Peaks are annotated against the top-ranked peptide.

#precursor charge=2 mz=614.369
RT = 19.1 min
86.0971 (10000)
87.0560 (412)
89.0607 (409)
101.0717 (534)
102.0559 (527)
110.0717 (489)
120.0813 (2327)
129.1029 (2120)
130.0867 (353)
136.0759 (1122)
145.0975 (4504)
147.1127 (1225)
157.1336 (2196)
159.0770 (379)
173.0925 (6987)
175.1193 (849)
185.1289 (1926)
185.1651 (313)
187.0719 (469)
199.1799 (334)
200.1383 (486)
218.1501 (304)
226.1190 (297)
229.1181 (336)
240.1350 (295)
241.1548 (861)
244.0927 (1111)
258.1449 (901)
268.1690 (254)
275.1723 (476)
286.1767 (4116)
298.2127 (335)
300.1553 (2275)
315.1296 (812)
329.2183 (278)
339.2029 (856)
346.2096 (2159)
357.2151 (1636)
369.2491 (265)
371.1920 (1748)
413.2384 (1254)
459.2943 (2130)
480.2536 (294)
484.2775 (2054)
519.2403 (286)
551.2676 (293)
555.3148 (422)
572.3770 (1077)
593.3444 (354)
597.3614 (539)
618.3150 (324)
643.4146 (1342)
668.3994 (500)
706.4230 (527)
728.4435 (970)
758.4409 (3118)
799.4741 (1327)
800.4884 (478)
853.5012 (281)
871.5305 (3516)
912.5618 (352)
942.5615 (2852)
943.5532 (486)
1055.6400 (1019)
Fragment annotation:
86.10 immonium L/I
173.09 b2
145.10 a2
286.18 b3
871.53 y8
758.44 y7
942.56 y9
300.16 internal-AID
157.13 internal-AL-CO
346.21 y3
459.29 y4
129.10 y1-H2O
185.13 internal-AL
371.19 internal-AIDA
357.22 b4
643.41 y6
413.24 internal-LAID
147.11 y1
572.38 y5
1055.64 y10
258.14 y2-NH3
339.20 b4-H2O
101.07 immonium Q
275.17 y2
187.07 internal-DA
159.08 internal-DA-CO
130.09 y1-NH3
229.12 internal-ID
298.21 internal-LAI
329.22 a4
369.25 internal-ALAI
268.17 b3-H2O
Assignment: TALAIDAIIAQK, probability 99%
Modified residues: none; Bonds covered: 10 of 11; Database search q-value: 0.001; Neutral mass: 1226.723 Da; Order taken from the database: T1-A2

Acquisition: Recorded for this sample: organism: Anoplocephala perfoliata; material: excretory-secretory products (culture supernatant of adult worms); medium: supplemented DMEM; time: 5 h in vitro maintenance. Protease: trypsin. Acquisition instrument: Q Exactive HF.